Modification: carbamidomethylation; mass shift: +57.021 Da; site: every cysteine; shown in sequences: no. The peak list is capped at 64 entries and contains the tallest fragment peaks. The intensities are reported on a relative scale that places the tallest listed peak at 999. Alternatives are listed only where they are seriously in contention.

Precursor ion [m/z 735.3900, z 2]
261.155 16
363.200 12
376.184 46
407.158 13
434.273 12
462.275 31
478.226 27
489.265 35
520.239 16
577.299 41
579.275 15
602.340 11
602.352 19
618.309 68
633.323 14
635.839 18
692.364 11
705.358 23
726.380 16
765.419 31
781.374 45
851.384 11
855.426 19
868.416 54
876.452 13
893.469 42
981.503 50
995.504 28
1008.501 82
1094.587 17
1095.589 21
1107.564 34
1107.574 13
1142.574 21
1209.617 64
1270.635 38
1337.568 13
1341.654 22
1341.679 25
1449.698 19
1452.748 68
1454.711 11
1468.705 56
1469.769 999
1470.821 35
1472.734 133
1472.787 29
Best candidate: KAYVDQYLIDNK, almost certain
Mods: none
Formula: C67H104N16O21
Error: +6.3 ppm
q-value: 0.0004
From protein: MACPF domain-containing protein (D1632_02700, A0A3M7LDU7)
Residues the ladder does not order: N11-K12
Fragment annotation:
| m/z | ion |
|---|---|
| 261.155 | y2 |
| 363.200 | b3 |
| 376.184 | y3 |
| 407.158 | int. DQY |
| 434.273 | a4 |
| 462.275 | b4 |
| 489.265 | y4 |
| 520.239 | int. DQYL |
| 577.299 | b5 |
| 602.352 | y5 |
| 705.358 | b6 |
| 726.380 | precursor-H2O^2 |
| 765.419 | y6 |
| 851.384 | b7-NH3 |
| 868.416 | b7 |
| 876.452 | y7-NH3 |
| 893.469 | y7 |
| 981.503 | b8 |
| 1008.501 | y8 |
| 1094.587 | b9 |
| 1095.589 | b9 M+1 |
| 1107.564 | y9 |
| 1209.617 | b10 |
| 1270.635 | y10 |
| 1341.679 | y11 |
| 1469.769 | precursor |

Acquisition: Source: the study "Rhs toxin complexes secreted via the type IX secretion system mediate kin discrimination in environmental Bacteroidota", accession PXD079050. The specimen is from Chryseobacterium nematophagum. Recorded for this sample: material: culture supernatant (secreted proteins); genotype: wild type; time: overnight culture; extract: TCA precipitation. For digestion, trypsin was used. The measurements were made on timsTOF HT.